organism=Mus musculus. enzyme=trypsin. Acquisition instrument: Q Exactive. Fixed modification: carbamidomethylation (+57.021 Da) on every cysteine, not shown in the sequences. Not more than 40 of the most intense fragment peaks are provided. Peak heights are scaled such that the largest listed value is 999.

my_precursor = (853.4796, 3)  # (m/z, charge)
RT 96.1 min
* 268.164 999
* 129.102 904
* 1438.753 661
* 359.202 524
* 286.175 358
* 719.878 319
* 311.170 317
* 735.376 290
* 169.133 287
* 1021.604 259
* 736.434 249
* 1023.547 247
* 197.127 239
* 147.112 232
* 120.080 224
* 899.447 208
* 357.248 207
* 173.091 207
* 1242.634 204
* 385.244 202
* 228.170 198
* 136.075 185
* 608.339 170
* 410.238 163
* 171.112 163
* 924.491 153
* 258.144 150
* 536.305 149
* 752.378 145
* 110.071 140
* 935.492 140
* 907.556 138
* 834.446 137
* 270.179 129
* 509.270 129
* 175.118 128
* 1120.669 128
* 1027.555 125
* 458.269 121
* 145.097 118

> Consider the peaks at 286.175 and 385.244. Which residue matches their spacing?
Observed 99.069, residue mass 99.068, matched to valine (V).

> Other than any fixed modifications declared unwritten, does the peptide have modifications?
Negative.

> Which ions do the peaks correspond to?
147.112 y1 +K, 536.305 y4 +LFE, 752.378 y6 +TD, 899.447 y7 +F, 1242.634 y10 +SQK, 1438.753 y12 +PV, 719.878 y12^2+, 924.491 y16^2+, 1023.547 y18^2+ +PT, 173.091 b2 +AT, 286.175 b3 +L, 385.244 b4 +V, 907.556 b9, 1021.604 b10 +N, 1120.669 b11 +V, 129.102 y1-H2O, 258.144 y2-H2O, 268.164 b3-H2O, 145.097 a2, 357.248 a4, 169.133 PV-CO internal, 197.127 PV internal, 228.170 VK internal, 311.170 PVN internal, 410.238 PVNV internal, 509.270 PTPVN internal, 608.339 PTPVNV internal, 120.080 immonium F

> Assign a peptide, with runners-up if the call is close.
ATLVKPTPVNVPVSQKFTDLFEK, probability 0.99

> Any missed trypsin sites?
1 left uncut: after K16.